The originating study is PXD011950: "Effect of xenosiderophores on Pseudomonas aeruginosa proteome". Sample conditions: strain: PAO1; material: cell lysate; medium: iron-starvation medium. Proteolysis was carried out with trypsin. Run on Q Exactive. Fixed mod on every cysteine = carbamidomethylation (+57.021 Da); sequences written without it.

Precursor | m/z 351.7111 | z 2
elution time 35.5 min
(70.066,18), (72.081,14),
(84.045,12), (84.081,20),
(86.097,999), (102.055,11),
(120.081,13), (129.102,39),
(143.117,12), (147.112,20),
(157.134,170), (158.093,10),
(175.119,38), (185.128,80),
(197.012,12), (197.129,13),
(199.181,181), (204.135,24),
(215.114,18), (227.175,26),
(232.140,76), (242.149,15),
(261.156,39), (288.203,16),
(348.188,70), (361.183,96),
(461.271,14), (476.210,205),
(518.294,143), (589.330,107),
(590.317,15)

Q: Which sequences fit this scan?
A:
#1 LAGLSGGK | 0.99

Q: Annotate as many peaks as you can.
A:
84.08 → K-NH3 immonium
86.10 → L/I immonium
129.10 → y1-H2O
147.11 → y1
157.13 → a2
185.13 → b2
204.14 → y2
242.15 → b3
261.16 → y3
348.19 → y4
461.27 → y5
518.29 → y6
589.33 → y7